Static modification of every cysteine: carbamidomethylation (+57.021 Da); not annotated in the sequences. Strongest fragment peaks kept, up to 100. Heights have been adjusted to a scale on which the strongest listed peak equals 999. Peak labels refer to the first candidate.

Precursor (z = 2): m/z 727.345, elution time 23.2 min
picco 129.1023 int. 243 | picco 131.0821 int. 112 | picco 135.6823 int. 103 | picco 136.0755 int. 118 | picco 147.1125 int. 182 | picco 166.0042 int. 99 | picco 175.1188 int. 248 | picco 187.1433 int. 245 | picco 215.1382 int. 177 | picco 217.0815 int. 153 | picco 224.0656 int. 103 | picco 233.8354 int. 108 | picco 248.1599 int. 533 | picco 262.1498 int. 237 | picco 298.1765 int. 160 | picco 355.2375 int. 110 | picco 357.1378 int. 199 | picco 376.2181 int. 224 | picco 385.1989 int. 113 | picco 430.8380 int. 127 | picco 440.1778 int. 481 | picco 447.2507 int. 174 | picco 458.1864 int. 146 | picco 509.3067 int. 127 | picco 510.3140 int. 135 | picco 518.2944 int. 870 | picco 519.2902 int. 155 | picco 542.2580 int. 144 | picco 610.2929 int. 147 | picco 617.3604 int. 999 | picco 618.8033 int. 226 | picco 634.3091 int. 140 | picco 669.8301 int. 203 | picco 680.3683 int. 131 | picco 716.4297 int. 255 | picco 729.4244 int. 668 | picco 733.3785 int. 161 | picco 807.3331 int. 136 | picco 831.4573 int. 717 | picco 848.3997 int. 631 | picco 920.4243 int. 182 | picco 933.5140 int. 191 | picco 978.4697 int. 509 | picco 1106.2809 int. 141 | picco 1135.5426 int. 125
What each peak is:
mz,ion
147.1125,y1
248.1599,y2
376.2181,y3
447.2507,y4
518.2944,y5
617.3604,y6
716.4297,y7
831.4573,y8
217.0815,b2
129.1023,y1-H2O
357.1378,b4-H2O
458.1864,b5-H2O
Leading candidate: ESGTTM(+15.99)DVVAAQTK
Probability: 99%
Elemental formula: C58H100N16O25S; Explained intensity: 41%; Neutral mass: 1452.675 Da; Stretches of unproven order: E1-S2, G3-M6

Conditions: The sample is from Musa AAB Group. Experimental condition: material: fruit pulp; extract: phenol extraction, ammonium acetate precipitation, tryptic digest. The proteins were cleaved with trypsin. Which instrument? Q Exactive.